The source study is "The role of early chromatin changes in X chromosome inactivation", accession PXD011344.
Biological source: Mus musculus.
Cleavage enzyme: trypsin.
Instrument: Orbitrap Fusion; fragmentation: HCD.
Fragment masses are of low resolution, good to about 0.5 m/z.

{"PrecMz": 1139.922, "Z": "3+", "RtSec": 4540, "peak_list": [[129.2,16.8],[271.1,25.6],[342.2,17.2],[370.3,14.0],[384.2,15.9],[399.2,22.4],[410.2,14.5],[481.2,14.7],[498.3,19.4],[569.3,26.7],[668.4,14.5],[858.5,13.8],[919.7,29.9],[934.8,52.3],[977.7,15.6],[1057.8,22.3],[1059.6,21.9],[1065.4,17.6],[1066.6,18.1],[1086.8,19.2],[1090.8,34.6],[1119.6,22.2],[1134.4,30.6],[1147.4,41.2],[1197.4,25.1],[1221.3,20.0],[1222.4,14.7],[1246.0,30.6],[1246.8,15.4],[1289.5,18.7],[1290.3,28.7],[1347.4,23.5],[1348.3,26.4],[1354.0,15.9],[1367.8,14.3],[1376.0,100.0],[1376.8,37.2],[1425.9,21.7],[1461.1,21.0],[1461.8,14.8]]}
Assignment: AAQAGVAVGDWVLNIDGENAGSLTHIEAQNKIR
Posterior probability: 0.90
Mods: none
Backbone bonds with an ion: 12 of 32
Protein's organism: Mus musculus
Measured neutral mass: 3416.744 Da
Matched peaks:
- 271.1: b3
- 342.2: b4
- 399.2: b5
- 481.2: b6-NH3
- 498.3: b6
- 569.3: b7
- 668.4: b8
- 858.5: y7
- 919.7: y17++
- 1090.8: y20++
- 1134.4: prec-H2O+++
- 1147.4: y21++
- 1289.5: y23++
- 1347.4: y24++
- 1376.0: y25++
- 1461.1: y27++